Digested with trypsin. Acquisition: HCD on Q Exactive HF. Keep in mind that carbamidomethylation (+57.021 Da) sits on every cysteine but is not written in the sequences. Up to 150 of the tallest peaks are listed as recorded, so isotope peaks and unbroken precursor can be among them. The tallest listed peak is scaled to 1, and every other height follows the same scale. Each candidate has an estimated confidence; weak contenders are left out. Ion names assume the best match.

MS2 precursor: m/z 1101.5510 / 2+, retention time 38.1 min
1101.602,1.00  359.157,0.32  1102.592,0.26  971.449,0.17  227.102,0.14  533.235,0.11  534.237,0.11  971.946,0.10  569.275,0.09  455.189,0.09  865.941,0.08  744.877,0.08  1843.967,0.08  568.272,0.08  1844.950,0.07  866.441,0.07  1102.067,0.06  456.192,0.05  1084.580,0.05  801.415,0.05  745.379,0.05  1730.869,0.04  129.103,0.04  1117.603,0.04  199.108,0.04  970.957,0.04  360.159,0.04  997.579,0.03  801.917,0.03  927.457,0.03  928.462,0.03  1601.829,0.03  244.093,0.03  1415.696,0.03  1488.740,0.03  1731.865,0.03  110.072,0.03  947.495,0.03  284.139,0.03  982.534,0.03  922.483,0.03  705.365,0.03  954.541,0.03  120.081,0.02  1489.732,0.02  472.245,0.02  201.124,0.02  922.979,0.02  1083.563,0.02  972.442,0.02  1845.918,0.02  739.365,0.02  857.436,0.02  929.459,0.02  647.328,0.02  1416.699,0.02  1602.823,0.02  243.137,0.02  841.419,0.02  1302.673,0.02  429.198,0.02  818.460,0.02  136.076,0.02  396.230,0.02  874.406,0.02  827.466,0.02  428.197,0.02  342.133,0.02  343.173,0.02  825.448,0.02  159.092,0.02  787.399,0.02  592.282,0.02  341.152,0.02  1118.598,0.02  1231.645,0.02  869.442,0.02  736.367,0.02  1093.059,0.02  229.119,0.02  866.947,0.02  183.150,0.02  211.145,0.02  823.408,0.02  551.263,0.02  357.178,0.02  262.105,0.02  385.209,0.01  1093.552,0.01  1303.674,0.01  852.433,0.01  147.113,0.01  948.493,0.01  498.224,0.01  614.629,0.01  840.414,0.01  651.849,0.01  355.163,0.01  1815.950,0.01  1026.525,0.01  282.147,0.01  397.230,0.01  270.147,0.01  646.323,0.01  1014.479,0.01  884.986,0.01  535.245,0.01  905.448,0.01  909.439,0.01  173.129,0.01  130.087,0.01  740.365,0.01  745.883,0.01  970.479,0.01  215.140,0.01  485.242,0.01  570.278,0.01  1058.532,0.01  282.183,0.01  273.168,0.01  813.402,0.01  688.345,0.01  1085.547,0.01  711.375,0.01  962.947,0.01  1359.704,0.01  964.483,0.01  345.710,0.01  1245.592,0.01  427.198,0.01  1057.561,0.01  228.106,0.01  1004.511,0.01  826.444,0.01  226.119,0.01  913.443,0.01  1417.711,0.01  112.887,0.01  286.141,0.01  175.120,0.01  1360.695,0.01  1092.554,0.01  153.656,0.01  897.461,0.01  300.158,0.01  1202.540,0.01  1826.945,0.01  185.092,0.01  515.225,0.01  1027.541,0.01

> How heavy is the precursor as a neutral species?
Neutral mass: 2201.087 Da; formula: (m/z − 1.00728) × 2.

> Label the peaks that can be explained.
{"262.105": "y2", "359.157": "y3", "472.245": "y4", "971.449": "y9", "592.282": "b5", "705.365": "b6", "818.460": "b7", "947.495": "b8", "1004.511": "b9", "1117.603": "b10", "1231.645": "b11", "1302.673": "b12", "651.849": "b12(2+)", "1359.704": "b13", "1488.740": "b14", "744.877": "b14(2+)", "1601.829": "b15", "801.415": "b15(2+)", "1730.869": "b16", "865.941": "b16(2+)", "1843.967": "b17", "922.483": "b17(2+)", "244.093": "y2-H2O", "341.152": "y3-H2O", "342.133": "y3-NH3", "1845.918": "y17-NH3", "226.119": "b2-NH3", "688.345": "b6-NH3", "736.367": "b14-NH3(2+)", "857.436": "b16-NH3(2+)", "1826.945": "b17-NH3", "1026.525": "b19-H2O(2+)", "1092.554": "precursor-H2O(2+)", "183.150": "IP-CO internal", "199.108": "PE-CO internal", "201.124": "DI-CO internal", "211.145": "IP internal", "215.140": "IE-CO internal", "227.102": "PE internal", "229.119": "DI internal", "243.137": "IE internal", "282.147": "IEG-H2O internal", "300.158": "IEG internal", "429.198": "GEIE internal", "110.072": "imm. H", "228.106": "PE internal iso1", "360.159": "y3 iso1", "745.379": "b14(2+) iso1", "745.883": "b14(2+) iso2", "801.917": "b15(2+) iso1", "866.441": "b16(2+) iso1", "866.947": "b16(2+) iso2", "922.979": "b17(2+) iso1", "948.493": "b8 iso1", "1093.059": "precursor-H2O(2+) iso1", "1093.552": "precursor-H2O(2+) iso2", "1118.598": "b10 iso1", "1303.674": "b12 iso1", "1489.732": "b14 iso1", "1602.823": "b15 iso1", "1731.865": "b16 iso1"}

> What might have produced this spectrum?
KNPHDIIEGINAGEIEIPEN
Estimated confidence: high

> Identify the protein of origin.
Large ribosomal subunit protein uL11A (RPL12A, P0CX53), residues 146 to 165.